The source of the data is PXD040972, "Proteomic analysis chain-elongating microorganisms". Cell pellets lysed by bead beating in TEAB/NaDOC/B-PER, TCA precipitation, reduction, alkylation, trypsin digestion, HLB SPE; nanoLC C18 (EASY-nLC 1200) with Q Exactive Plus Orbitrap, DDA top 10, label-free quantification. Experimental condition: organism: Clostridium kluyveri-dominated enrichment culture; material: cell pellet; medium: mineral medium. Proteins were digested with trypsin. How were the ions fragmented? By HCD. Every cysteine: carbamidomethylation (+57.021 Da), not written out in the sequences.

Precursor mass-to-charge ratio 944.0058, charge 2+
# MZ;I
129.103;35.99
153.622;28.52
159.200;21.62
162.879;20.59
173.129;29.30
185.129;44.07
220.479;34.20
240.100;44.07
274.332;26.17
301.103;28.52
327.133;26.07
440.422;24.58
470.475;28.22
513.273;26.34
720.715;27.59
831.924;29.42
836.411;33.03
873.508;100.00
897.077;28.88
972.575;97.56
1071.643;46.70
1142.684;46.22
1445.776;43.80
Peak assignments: 129.103 (y(1)-18); 185.129 (b(2)); 873.508 (y(8)); 972.575 (y(9)); 1071.643 (y(10)); 1142.684 (y(11)); 1445.776 (y(14))
ID: LAEQSSEAVVGIQDTIVK - 90%
PTMs: none
Molecular formula: C81H139N21O30
Explained intensity: 48%
Measured neutral mass: 1885.997 Da
Residues the ladder does not order: L1-A2, E3-Q4, S5-E7, G11-K18